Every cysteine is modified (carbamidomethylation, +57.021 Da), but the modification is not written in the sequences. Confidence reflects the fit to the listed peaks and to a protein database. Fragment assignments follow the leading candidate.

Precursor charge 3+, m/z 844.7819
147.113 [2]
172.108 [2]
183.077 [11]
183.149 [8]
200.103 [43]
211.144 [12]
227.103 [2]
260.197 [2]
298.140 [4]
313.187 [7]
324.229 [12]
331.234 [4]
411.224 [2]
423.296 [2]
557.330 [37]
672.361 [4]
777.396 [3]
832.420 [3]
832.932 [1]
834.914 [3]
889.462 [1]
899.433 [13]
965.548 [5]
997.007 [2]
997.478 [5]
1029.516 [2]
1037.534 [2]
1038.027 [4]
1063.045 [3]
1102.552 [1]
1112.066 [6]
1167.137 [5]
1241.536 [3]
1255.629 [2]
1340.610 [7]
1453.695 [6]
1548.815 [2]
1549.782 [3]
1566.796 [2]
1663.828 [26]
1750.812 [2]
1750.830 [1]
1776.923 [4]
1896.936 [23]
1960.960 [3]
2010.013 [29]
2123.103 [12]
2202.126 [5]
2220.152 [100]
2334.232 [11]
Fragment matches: {"147.113": "y1", "172.108": "a2", "183.077": "b2-NH3", "183.149": "internal LP-CO", "200.103": "b2", "211.144": "internal LP", "227.103": "internal PE", "260.197": "y2", "298.140": "internal PEA", "313.187": "b3", "324.229": "internal LPL", "331.234": "y3", "411.224": "internal PEAL", "423.296": "internal PLLV", "557.330": "y5", "672.361": "y6", "777.396": "y14++", "834.914": "y15++", "899.433": "y16++", "997.007": "y18-NH3++", "1029.516": "y9", "1255.629": "y11", "1896.936": "y17", "2010.013": "y18", "2123.103": "y19", "2202.126": "b20", "2220.152": "y20"}
ID: AQLPLLVEDAARPEKNDDPEALK [0.99]
Formula: C110H182N30O38 | Theoretical neutral mass: 2531.3231 Da | Explained intensity: 76% | Backbone bonds with an ion: 15 of 22 | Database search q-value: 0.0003 | Stretches of unproven order: A1-Q2, A10-R12, P13-E14, K15-D17, P19-E20

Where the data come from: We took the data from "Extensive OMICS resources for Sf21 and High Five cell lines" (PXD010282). Species in the dataset: Spodoptera frugiperda and Trichoplusia ni. Experimental condition: strain: High Five; material: cells; extract: tryptic peptides, high pH reversed-phase prefractionated; method: MaxQuant Andromeda peak list, HCD FTMS. The enzyme used for digestion was trypsin. Peaks come from MaxQuant's processed lists, in which most multiply charged fragments are given as 1+.